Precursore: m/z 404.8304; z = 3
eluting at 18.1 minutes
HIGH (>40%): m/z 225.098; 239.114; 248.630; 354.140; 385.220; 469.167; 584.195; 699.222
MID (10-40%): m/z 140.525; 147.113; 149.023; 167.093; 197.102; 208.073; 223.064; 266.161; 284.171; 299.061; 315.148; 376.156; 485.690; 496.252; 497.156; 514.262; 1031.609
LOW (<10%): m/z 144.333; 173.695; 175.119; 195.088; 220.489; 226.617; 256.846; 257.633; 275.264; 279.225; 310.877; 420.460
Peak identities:
147.113 y1+ +K
284.171 y2+ +H
385.220 y3+ +T
514.262 y4+ +E
257.633 y4++
315.148 y5++ +D
225.098 b2+ +SH
354.140 b3+ +E
469.167 b4+ +D
584.195 b5+ +D
699.222 b6+ +D
266.161 y2-H2O+
496.252 y4-H2O+
248.630 y4-H2O++
485.690 y8-H2O++
197.102 a2+
239.114 TH internal
Ranked matches:
1. SHEDDDETHK [99%]
Modified residues: none | Monoisotopic mass: 1211.4691 Da | Mass error: +0.2 ppm | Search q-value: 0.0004 | Precursor neutral mass: 1211.469 Da | Residues whose order the peaks leave open: S1-H2

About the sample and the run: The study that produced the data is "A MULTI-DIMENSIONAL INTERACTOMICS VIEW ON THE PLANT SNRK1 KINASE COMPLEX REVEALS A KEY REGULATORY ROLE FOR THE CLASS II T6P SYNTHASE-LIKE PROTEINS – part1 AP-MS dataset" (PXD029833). The sample comes from Arabidopsis thaliana. The digest was prepared with trypsin.